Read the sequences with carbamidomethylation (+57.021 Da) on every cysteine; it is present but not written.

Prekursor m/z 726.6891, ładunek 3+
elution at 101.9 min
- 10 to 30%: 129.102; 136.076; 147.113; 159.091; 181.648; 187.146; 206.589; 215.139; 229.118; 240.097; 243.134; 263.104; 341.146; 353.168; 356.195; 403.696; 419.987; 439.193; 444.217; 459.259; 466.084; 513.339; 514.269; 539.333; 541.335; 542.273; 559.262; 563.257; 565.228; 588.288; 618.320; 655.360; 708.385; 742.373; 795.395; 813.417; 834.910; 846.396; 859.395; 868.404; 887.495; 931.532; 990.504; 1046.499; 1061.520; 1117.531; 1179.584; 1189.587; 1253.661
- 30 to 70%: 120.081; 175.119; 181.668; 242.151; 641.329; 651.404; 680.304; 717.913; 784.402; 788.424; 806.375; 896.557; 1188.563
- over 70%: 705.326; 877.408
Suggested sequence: IQGGWLEFDAAIATPDQM(ox)AK (confidence 0.99)
PTMs: oxidation on M18 | Molecular formula: C97H148N24O31S | Precursor mass error: -0.4 ppm | Cleavages seen: 12 of 19 | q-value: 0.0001 | Organism: Mycobacterium tuberculosis | Observed mass: 2177.045 Da | Residues the ladder does not order: I1-Q2, F8-D9, P15-A19
Annotated peaks: immonium F (120.081) | y1-H2O (129.102) | y1 (147.113) | immonium W (159.091) | b2 (242.151) | internal PDQ (341.146) | y6^2 (353.168) | b4 (356.195) | y7^2 (403.696) | b5 (542.273) | y6-CH4SO (641.329) | b6 (655.360) | y6 (705.326) | y7-CH4SO (742.373) | b7 (784.402) | y7 (806.375) | y8-CH4SO (813.417) | y8-H2O (859.395) | y8 (877.408) | y9 (990.504) | b9 (1046.499) | y10 (1061.520) | b10 (1117.531) | b11 (1188.563)

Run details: Organism(s): Mycobacterium tuberculosis H37Rv. The protease used was trypsin. For these measurements the instrument was Orbitrap Eclipse.